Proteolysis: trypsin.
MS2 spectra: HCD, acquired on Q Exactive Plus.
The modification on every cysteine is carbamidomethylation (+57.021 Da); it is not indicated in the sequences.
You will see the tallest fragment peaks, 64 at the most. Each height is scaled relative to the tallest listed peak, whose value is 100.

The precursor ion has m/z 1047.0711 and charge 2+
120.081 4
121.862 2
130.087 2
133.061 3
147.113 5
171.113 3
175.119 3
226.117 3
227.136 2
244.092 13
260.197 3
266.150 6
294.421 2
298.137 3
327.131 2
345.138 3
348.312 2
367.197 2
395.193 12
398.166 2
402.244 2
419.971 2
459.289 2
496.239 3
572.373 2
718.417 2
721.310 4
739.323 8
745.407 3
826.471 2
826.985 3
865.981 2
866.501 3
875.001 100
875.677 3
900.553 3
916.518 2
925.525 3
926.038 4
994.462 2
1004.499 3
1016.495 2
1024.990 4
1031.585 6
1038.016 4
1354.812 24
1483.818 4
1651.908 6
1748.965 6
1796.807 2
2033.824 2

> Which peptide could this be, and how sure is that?
1. DQTPPAEPLIMQSLLQALK	99%

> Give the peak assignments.
147.113 -> y1, 260.197 -> y2, 459.289 -> y4, 572.373 -> y5, 900.553 -> y8, 1031.585 -> y9, 1354.812 -> y12, 826.471 -> y15^2, 1748.965 -> y16, 875.001 -> y16^2, 925.525 -> y17^2, 244.092 -> b2, 345.138 -> b3, 739.323 -> b7, 130.087 -> y1-NH3, 865.981 -> y16-H2O^2, 866.501 -> y16-NH3^2, 916.518 -> y17-H2O^2, 327.131 -> b3-H2O, 721.310 -> b7-H2O, 266.150 -> int(PPA), 298.137 -> int(PAE), 367.197 -> int(TPPA), 395.193 -> int(PPAE)